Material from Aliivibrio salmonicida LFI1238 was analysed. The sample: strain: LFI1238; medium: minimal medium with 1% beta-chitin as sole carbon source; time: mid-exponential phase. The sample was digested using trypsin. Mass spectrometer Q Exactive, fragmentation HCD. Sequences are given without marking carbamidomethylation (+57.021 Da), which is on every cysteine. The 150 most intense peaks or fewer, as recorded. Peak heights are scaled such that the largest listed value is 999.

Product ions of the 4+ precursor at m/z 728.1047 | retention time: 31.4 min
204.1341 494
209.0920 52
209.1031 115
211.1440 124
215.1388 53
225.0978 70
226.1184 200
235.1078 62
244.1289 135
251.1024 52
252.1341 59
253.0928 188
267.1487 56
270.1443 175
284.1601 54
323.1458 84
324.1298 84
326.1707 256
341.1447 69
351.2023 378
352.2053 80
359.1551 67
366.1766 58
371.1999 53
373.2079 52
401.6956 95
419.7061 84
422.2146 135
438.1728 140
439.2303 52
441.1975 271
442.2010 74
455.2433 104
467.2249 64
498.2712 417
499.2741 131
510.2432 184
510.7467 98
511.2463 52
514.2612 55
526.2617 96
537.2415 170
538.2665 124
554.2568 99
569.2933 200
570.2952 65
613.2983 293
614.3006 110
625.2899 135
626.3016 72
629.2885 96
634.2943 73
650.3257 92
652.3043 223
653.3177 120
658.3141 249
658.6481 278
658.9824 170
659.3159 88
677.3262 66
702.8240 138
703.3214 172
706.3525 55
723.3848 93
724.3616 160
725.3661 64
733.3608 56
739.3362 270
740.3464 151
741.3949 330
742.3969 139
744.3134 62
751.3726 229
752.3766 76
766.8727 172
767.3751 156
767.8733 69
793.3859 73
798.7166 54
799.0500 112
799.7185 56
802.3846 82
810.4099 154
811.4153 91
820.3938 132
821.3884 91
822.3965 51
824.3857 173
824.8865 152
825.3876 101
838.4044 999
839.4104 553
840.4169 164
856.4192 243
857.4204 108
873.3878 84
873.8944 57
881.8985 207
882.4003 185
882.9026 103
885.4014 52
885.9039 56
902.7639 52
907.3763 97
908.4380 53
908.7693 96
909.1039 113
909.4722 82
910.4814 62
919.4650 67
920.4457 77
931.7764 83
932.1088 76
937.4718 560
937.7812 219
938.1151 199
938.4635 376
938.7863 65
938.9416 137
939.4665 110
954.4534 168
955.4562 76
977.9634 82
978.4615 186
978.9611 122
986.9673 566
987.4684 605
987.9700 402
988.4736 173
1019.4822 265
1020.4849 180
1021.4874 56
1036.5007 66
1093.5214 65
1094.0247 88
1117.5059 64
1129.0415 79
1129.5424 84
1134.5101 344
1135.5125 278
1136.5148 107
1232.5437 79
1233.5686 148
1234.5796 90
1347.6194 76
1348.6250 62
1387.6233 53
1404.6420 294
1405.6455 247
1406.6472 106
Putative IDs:
- VSTLDHANVPLDDKGNVDYDKDFFGK	confident
Chemical formula: C129H193N33O44; Error: +0.6 ppm; Explained intensity: 76%; Cleavages seen: 20 of 25; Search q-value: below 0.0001; Protein: Asparagine--tRNA ligase (asnS, B6EKD0); Protein positions: 179-204
Identified fragments: 204.1341 = y2 | 209.1031 = internal HA | 211.1440 = internal PL | 215.1388 = internal TL | 225.0978 = internal DH-CO | 244.1289 = internal DK | 253.0928 = internal DH | 270.1443 = b3-H2O | 323.1458 = internal HAN | 324.1298 = internal DHA | 326.1707 = internal PLD | 351.2023 = y3 | 352.2053 = y3 iso1 | 359.1551 = internal DDK | 366.1766 = internal LDH | 371.1999 = y6²⁺ | 419.7061 = b8²⁺ | 422.2146 = internal HANV | 438.1728 = internal DHAN | 441.1975 = internal PLDD | 442.2010 = internal PLDD iso1 | 467.2249 = internal TLDH | 498.2712 = y4 | 499.2741 = y4 iso1 | 510.2432 = y8²⁺ | 510.7467 = y8²⁺ iso1 | 511.2463 = y8²⁺ iso2 | 538.2665 = internal KDFF | 569.2933 = internal PLDDK | 570.2952 = internal PLDDK iso1 | 613.2983 = y5 | 614.3006 = y5 iso1 | 658.3141 = y17³⁺ | 658.6481 = y17³⁺ iso1 | 658.9824 = y17³⁺ iso2 | 659.3159 = y17³⁺ iso3 | 702.8240 = y12²⁺ | 703.3214 = y12²⁺ iso1 | 706.3525 = b7-H2O | 723.3848 = y6-H2O | 724.3616 = b7 | 725.3661 = b7 iso1 | 741.3949 = y6 | 742.3969 = y6 iso1 | 766.8727 = y13²⁺ | 767.3751 = y13²⁺ iso1 | 767.8733 = y13²⁺ iso2 | 798.7166 = y21³⁺ | 799.0500 = y21³⁺ iso1 | 810.4099 = a8 | 811.4153 = a8 iso1 | 820.3938 = b8-H2O | 824.3857 = y14²⁺ | 824.8865 = y14²⁺ iso1 | 825.3876 = y14²⁺ iso2 | 838.4044 = b8 | 839.4104 = b8 iso1 | 840.4169 = b8 iso2 | 856.4192 = y7 | 857.4204 = y7 iso1 | 873.3878 = y15-NH3²⁺ | 873.8944 = y15-NH3²⁺ iso1 | 881.8985 = y15²⁺ | 882.4003 = y15²⁺ iso1 | 882.9026 = y15²⁺ iso2 | 902.7639 = b24³⁺ | 908.4380 = y24³⁺ | 908.7693 = y24³⁺ iso1 | 909.1039 = y24³⁺ iso2 | 909.4722 = a9 | 910.4814 = a9 iso1 | 919.4650 = b9-H2O | 920.4457 = b9-NH3 | 937.4718 = b9 | 977.9634 = y17-H2O²⁺ | 978.4615 = y17-NH3²⁺ | 978.9611 = y17-NH3²⁺ iso1 | 986.9673 = y17²⁺ | 987.4684 = y17²⁺ iso1 | 987.9700 = y17²⁺ iso2 | 988.4736 = y17²⁺ iso3 | 1019.4822 = y8 | 1020.4849 = y8 iso1 | 1021.4874 = y8 iso2 | 1036.5007 = y18²⁺ | 1093.5214 = y19²⁺ | 1094.0247 = y19²⁺ iso1 | 1129.0415 = y20²⁺ | 1129.5424 = y20²⁺ iso1 | 1134.5101 = y9 | 1135.5125 = y9 iso1 | 1136.5148 = y9 iso2 | 1233.5686 = y10 | 1234.5796 = y10 iso1 | 1347.6194 = y11 | 1348.6250 = y11 iso1 | 1387.6233 = y12-NH3 | 1404.6420 = y12 | 1405.6455 = y12 iso1 | 1406.6472 = y12 iso2